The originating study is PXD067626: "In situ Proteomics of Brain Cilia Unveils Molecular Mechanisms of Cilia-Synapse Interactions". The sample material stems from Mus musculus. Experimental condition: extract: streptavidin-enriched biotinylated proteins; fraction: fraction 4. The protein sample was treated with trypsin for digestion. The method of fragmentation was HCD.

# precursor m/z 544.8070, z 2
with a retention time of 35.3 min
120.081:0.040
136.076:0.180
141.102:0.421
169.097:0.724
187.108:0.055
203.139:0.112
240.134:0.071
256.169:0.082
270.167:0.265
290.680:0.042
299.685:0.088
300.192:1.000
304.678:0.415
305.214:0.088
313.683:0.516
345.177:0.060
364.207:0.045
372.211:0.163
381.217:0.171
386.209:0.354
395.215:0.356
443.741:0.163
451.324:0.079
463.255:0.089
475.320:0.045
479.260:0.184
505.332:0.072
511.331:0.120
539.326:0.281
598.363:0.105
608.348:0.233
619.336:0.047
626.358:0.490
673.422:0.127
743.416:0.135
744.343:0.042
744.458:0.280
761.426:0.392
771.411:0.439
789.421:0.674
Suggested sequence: [+304.2071]-PHSYPAL [98%]
Formula: C45[13C]7H78N10[15N]2O13
Calculated monoisotopic mass: 1087.5987 Da
Explained intensity: 69%
Backbone bonds with an ion: 5 of 6
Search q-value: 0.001
Protein match: Fructose-bisphosphate aldolase C (Aldoc, P05063)
Protein positions: 2-8
Species: Mus musculus
Neutral mass: 1087.599 Da
Peptide ends: one end was not made by the enzyme
Peak identities:
120.081:0.040 = unassigned
136.076:0.180 = imm(Y)
141.102:0.421 = PA-CO internal
169.097:0.724 = PA internal
187.108:0.055 = unassigned
203.139:0.112 = y2
240.134:0.071 = unassigned
256.169:0.082 = unassigned
270.167:0.265 = unassigned
290.680:0.042 = unassigned
299.685:0.088 = unassigned
300.192:1.000 = y3
304.678:0.415 = unassigned
305.214:0.088 = tag ion
313.683:0.516 = unassigned
345.177:0.060 = unassigned
364.207:0.045 = unassigned
372.211:0.163 = unassigned
381.217:0.171 = unassigned
386.209:0.354 = b4-H2O(2+)
395.215:0.356 = b4(2+)
443.741:0.163 = b5(2+)
451.324:0.079 = unassigned
463.255:0.089 = y4
475.320:0.045 = unassigned
479.260:0.184 = b6(2+)
505.332:0.072 = unassigned
511.331:0.120 = a2
539.326:0.281 = b2
598.363:0.105 = a3
608.348:0.233 = b3-H2O
619.336:0.047 = unassigned
626.358:0.490 = b3
673.422:0.127 = unassigned
743.416:0.135 = unassigned
744.343:0.042 = unassigned
744.458:0.280 = unassigned
761.426:0.392 = a4
771.411:0.439 = b4-H2O
789.421:0.674 = b4